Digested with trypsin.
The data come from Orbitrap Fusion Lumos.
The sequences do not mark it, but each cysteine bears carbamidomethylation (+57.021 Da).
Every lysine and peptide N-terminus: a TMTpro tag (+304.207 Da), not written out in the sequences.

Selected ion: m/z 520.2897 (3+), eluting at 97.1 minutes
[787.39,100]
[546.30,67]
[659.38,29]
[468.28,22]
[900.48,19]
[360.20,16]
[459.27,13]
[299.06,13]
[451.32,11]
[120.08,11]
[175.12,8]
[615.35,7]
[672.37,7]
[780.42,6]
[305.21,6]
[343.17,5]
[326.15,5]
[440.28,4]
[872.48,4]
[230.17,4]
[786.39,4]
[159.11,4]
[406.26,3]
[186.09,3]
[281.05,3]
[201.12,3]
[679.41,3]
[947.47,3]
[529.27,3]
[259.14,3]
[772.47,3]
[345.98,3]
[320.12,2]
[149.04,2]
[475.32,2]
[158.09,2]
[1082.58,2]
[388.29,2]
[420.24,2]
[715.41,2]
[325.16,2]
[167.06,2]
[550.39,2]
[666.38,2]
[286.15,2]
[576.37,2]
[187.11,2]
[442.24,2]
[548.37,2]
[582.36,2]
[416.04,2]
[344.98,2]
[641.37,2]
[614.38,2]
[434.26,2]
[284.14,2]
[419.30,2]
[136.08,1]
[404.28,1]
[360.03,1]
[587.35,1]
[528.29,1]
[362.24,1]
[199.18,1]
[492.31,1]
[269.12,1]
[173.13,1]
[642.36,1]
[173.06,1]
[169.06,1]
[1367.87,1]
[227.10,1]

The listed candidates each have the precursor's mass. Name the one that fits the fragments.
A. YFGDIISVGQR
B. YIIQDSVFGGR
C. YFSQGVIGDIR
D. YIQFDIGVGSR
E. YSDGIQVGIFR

The peptide is YFGDIISVGQR (A).

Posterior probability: 99%
Peak labels:
120.08 imm F
136.08 imm Y
158.09 y1-NH3
159.11 internal-SV-CO
173.06 internal-GD
173.13 internal-IS-CO
175.12 y1
186.09 internal-GQ
187.11 internal-SV
201.12 internal-IS
286.15 y2-NH3
305.21 whole tag
320.12 internal-FGD
343.17 y3-NH3
360.20 y3
440.28 a1
442.24 y4-NH3
459.27 y4
468.28 b1
528.29 y5-H2O
529.27 y5-NH3
546.30 y5
587.35 a2
615.35 b2
641.37 y6-H2O
642.36 y6-NH3
659.38 y6
672.37 b3
772.47 y7
787.39 b4
872.48 a5
900.48 b5
1082.58 b7-H2O